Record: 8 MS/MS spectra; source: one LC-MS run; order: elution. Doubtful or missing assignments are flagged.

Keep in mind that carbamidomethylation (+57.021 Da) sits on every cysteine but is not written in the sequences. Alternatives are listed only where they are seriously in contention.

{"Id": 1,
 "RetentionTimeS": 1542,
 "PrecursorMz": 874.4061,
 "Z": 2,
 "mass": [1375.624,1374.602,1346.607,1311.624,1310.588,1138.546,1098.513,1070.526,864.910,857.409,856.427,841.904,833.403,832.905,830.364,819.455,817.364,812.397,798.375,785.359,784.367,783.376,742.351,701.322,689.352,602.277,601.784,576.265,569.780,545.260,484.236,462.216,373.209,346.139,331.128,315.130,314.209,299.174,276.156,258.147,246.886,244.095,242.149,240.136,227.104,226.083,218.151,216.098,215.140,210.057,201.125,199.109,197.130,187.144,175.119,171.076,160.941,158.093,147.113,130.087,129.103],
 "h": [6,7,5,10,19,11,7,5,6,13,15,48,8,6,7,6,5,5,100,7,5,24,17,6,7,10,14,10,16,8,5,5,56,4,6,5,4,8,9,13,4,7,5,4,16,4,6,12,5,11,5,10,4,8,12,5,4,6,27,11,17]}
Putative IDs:
  LTTNDGPRNEM(+15.99)EPEK via the M+1 peak - 98%
Assigned peaks: y(1)-H2O+ (129.103), y(1)-NH3+ (130.087), y(1)+ (147.113), a(2)+ (187.144), b(2)-H2O+ (197.130), b(2)+ (215.140), y(2)-H2O+ (258.147), y(2)+ (276.156), internal TND (331.128), y(3)+ (373.209), y(4)-H2O+ (484.236), b(5)+ (545.260), y(10)-CH4SO++ (569.780), y(10)++ (601.784), b(6)+ (602.277), y(14)-CH4SO++ (785.359), y(14)++ (817.364), precursor-CH4SO++ (841.904), precursor-H2O++ (864.910), a(10)+ (1070.526), b(10)+ (1098.513), y(10)-CH4SO+ (1138.546), a(12)+ (1346.607), b(12)+ (1374.602)

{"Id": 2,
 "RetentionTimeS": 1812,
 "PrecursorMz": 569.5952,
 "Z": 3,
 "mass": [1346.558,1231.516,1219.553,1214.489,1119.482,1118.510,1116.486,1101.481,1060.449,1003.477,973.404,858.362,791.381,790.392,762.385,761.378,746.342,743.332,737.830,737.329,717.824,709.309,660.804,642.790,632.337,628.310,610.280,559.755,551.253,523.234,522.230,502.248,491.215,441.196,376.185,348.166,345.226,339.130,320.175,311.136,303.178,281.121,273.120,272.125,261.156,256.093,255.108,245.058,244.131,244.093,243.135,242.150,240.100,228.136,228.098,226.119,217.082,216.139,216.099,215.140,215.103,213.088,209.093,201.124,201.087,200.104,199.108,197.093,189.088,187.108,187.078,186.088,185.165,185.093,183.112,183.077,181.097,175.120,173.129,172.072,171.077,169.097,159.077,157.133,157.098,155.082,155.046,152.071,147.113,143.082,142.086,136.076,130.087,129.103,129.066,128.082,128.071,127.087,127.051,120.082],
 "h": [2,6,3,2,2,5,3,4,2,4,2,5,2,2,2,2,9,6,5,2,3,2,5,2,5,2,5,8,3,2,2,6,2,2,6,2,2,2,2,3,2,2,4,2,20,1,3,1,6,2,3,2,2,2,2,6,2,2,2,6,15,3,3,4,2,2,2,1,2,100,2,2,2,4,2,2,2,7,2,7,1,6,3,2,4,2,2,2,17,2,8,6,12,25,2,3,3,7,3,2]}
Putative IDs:
  DVGNTTN(+0.98)GERGIDDNK via the M+1 peak - 90%
Assigned peaks: y(1)-H2O+ (129.103), y(1)-NH3+ (130.087), y(1)+ (147.113), internal VG (157.098), internal GN (172.072), a(2)+ (187.108), internal TN(+0.98)-CO (189.088), b(2)-H2O+ (197.093), b(2)+ (215.103), internal NT (216.099), internal TN(+0.98) (217.082), a(3)+ (244.131), internal GNT-H2O (255.108), y(2)+ (261.156), b(3)+ (272.125), internal GNT (273.120), y(3)+ (376.185), y(4)+ (491.215), y(9)++ (502.248), b(10)++ (523.234), y(10)-NH3++ (551.253), y(10)++ (559.755), y(11)++ (610.280), y(12)++ (660.804), y(13)-NH3++ (709.309), y(13)++ (717.824), y(14)-H2O++ (737.329), y(14)-NH3++ (737.830), y(14)++ (746.342), y(9)+ (1003.477), y(10)-NH3+ (1101.481), y(10)+ (1118.510), y(11)+ (1219.553)

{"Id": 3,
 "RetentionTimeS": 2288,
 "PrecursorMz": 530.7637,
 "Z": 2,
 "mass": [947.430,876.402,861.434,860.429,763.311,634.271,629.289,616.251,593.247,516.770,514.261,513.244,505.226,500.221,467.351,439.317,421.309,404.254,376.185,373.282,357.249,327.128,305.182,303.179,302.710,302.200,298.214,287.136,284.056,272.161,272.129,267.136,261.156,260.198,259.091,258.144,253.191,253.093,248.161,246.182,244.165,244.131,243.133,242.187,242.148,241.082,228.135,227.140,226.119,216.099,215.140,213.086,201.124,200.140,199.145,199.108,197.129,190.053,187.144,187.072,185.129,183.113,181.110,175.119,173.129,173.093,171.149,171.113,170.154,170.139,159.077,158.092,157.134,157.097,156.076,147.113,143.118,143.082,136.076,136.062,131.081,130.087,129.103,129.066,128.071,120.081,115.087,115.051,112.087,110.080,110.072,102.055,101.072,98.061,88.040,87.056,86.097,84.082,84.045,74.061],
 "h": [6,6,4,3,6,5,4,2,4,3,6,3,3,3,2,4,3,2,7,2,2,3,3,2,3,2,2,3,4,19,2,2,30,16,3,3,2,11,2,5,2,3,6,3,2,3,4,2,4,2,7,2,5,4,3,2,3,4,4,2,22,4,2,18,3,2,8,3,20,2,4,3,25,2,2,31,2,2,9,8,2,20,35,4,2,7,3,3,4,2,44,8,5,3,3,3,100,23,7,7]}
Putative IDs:
  IAIEEEN(+0.98)NK - 95%
Assigned peaks: immonium E-H2O (84.045), immonium K-NH3 (84.082), immonium L/I (86.097), immonium N (87.056), immonium E (102.055), y(1)-H2O+ (129.103), y(1)-NH3+ (130.087), y(1)+ (147.113), a(2)+ (157.134), b(2)+ (185.129), y(2)-NH3+ (244.131), y(2)+ (261.156), b(3)+ (298.214), y(3)+ (376.185), y(4)+ (505.226), y(5)-H2O+ (616.251), y(5)+ (634.271), y(6)+ (763.311), y(7)+ (876.402), y(8)+ (947.430)

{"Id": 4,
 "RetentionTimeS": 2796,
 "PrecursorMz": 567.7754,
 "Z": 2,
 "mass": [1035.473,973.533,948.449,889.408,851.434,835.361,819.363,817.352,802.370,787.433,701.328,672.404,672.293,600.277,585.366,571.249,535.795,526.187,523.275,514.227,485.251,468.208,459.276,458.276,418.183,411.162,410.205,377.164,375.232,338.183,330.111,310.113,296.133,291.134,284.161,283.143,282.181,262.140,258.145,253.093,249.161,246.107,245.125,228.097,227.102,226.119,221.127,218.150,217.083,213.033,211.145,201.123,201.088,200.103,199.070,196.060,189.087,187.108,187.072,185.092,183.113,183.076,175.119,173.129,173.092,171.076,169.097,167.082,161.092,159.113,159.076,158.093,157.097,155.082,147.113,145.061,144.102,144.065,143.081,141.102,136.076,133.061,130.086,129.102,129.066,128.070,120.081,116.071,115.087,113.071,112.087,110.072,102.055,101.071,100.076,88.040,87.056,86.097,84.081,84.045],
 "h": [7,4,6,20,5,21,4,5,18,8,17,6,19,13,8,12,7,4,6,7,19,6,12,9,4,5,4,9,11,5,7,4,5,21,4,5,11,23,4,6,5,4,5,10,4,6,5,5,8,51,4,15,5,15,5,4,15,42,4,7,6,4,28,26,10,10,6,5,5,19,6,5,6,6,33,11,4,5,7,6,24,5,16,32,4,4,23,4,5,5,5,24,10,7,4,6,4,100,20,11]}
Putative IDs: unidentified

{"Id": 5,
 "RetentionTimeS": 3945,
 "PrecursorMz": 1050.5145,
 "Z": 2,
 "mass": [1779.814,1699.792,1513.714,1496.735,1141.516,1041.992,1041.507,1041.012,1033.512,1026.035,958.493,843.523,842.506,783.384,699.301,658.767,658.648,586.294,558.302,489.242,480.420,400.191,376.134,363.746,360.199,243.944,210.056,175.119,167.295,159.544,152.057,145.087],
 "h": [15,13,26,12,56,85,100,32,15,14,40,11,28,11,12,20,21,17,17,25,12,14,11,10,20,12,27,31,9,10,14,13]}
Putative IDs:
  RNESVPAQSGDQVLEEANR via the M+1 peak - 90%
Assigned peaks: y(1)+ (175.119), y(3)+ (360.199), b(3)+ (400.191), y(4)+ (489.242), a(5)+ (558.302), b(5)+ (586.294), y(8)+ (958.493), precursor-H2O++ (1041.012), precursor-NH3++ (1041.507), b(11)+ (1141.516), y(14)+ (1513.714), y(16)+ (1699.792)

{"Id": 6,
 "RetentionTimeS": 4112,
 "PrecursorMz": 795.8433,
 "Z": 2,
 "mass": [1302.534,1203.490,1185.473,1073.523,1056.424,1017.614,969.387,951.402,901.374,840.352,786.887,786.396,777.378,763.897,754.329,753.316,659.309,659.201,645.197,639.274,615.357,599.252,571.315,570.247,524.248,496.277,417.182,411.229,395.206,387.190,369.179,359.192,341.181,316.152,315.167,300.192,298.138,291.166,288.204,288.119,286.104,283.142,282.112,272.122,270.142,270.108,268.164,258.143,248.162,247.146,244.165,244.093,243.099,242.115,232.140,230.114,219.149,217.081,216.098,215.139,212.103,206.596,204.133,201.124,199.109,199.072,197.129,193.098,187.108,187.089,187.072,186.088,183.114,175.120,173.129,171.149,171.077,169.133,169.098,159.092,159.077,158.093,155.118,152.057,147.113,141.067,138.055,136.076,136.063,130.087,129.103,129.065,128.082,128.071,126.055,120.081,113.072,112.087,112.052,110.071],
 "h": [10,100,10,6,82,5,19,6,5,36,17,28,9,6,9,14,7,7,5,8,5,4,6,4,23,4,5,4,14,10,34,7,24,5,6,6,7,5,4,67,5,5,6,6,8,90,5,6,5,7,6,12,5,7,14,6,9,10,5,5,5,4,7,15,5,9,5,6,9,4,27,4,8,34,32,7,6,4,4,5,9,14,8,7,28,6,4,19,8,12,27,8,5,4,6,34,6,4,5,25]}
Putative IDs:
  ADTVFSESNDEYGR via the M+1 peak - 99%
Assigned peaks: immonium R-NH3 (112.087), immonium F (120.081), immonium Y (136.076), y(1)-NH3+ (158.093), a(2)+ (159.077), internal TV-CO (173.129), y(1)+ (175.120), internal TV-H2O (183.114), b(2)+ (187.072), internal DT-H2O (199.072), internal TV (201.124), internal DT (217.081), internal VF-CO (219.149), y(2)+ (232.140), internal VF (247.146), b(3)-H2O+ (270.108), b(3)+ (288.119), internal DTV-H2O (298.138), internal DTV (316.152), a(4)+ (359.192), b(4)-H2O+ (369.179), b(4)+ (387.190), y(3)+ (395.206), y(4)+ (524.248), y(5)+ (639.274), y(6)+ (753.316), y(7)+ (840.352), b(9)+ (951.402), y(8)+ (969.387), y(9)+ (1056.424), y(10)-H2O+ (1185.473), y(10)+ (1203.490)

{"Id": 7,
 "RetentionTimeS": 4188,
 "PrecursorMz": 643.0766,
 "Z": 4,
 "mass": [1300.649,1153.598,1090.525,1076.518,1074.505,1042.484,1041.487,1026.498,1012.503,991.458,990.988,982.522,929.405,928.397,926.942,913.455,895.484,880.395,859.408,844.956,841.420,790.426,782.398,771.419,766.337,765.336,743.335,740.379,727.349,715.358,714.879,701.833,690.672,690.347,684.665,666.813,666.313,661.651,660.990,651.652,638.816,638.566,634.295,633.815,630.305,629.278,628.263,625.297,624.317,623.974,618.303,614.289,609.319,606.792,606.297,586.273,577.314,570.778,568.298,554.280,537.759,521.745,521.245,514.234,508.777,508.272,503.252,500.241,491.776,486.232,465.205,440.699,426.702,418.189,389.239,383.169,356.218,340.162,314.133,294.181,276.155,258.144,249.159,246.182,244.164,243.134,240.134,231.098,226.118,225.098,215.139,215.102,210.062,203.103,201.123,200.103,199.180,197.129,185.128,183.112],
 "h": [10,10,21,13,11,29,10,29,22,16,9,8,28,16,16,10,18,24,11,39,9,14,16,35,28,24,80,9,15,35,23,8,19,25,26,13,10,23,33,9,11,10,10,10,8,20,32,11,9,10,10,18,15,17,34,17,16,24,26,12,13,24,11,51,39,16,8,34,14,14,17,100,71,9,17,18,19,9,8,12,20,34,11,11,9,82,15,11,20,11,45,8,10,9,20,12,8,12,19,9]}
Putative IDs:
  AREEQEHFLAVQREEQAQLEK via the M+1 peak - 99%
Assigned peaks: y(2)-H2O+ (258.144), y(2)+ (276.155), b(3)-NH3+ (340.162), y(3)+ (389.239), b(7)++ (440.699), b(4)+ (486.232), b(8)++ (514.234), b(9)++ (570.778), b(10)++ (606.297), y(15)+++ (609.319), b(5)+ (614.289), b(15)+++ (618.303), precursor-NH3++++ (638.566), precursor-NH3++++ 13C (638.816), b(16)+++ (660.990), b(17)+++ (684.665), y(12)++ (714.879), b(18)+++ (727.349), b(6)+ (743.335), y(13)++ (771.419), y(14)++ (844.956), b(7)+ (880.395), b(15)++ (926.942), b(16)++ (990.988), b(17)++ (1026.498), b(18)++ (1090.525)

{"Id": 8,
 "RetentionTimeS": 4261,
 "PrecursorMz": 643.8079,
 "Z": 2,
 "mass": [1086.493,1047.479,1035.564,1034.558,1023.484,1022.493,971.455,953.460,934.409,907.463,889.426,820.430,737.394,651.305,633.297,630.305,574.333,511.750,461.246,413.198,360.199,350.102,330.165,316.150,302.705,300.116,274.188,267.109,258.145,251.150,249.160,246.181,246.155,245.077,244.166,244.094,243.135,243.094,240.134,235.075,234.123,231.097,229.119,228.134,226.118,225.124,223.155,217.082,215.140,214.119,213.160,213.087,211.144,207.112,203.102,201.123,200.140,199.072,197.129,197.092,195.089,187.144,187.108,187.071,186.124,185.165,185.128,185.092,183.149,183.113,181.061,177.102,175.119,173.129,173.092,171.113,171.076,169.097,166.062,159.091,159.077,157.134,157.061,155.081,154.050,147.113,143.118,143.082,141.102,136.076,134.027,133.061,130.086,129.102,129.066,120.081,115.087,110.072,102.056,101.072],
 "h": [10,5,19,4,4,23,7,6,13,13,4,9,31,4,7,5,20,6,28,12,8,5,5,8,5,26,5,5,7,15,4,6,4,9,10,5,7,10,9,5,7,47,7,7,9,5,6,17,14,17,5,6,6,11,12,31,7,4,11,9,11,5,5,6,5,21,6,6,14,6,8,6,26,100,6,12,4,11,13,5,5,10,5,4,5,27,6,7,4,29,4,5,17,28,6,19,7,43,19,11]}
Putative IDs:
  SLDSM(+15.99)YLTNAR - 99%
Assigned peaks: immonium Y (136.076), a(2)+ (173.129), y(1)+ (175.119), b(2)-H2O+ (183.113), b(2)+ (201.123), y(2)+ (246.155), b(3)+ (316.150), internal DSM(+15.99) (350.102), y(3)+ (360.199), y(4)+ (461.246), y(5)+ (574.333), y(6)+ (737.394), y(7)-CH4SO+ (820.430), y(8)-CH4SO+ (907.463), y(8)-H2O+ (953.460), y(8)+ (971.455), y(9)-CH4SO+ (1022.493), y(9)+ (1086.493)

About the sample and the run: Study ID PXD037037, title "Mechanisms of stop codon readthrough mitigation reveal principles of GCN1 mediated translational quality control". Organisms in this study: Caenorhabditis elegans and Homo sapiens. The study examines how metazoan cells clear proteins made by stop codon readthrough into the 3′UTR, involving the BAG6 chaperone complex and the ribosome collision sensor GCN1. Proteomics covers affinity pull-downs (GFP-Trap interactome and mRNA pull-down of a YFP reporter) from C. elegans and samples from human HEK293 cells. Digestion was done with trypsin. The fragmentation method was HCD, and the measurements were made on Q Exactive HF.